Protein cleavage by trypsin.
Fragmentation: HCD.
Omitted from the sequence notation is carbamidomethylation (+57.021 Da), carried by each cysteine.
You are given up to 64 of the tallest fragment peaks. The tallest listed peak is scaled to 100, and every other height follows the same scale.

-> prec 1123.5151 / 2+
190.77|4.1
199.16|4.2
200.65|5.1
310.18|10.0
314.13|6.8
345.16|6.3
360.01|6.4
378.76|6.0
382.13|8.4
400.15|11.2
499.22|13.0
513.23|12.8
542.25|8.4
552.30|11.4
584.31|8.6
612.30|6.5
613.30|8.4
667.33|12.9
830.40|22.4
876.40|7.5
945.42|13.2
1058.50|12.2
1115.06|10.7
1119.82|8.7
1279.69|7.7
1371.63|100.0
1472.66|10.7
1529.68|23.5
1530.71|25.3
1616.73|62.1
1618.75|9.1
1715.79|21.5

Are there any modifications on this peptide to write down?
No modifications to list.

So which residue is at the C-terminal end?
Lysine, written K.

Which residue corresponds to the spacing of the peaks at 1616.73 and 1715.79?
Between the peaks lies a gap of 99.06, matching valine (V), for which the residue mass is 99.07.

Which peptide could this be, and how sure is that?
LSGDGTVSGTPTDIDYDLEYK, 90%

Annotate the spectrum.
| m/z | ion |
|---|---|
| 310.18 | y_2 |
| 552.30 | y_4 |
| 667.33 | y_5 |
| 830.40 | y_6 |
| 945.42 | y_7 |
| 1058.50 | y_8 |
| 1371.63 | y_11 |
| 1472.66 | y_12 |
| 1529.68 | y_13 |
| 1616.73 | y_14 |
| 1715.79 | y_15 |
| 513.23 | b_6-H2O |
| 612.30 | b_7-H2O |
| 314.13 | PTD internal |
| 542.25 | PTDID internal |

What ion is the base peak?
Peak m/z 1371.63 -> y_11: the last 11 residues (PTDIDYDLEYK), charge 1+.

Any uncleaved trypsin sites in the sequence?
No, none.

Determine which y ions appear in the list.
y2, y4, y5, y6, y7, y8, y11, y12, y13, y14 and y15.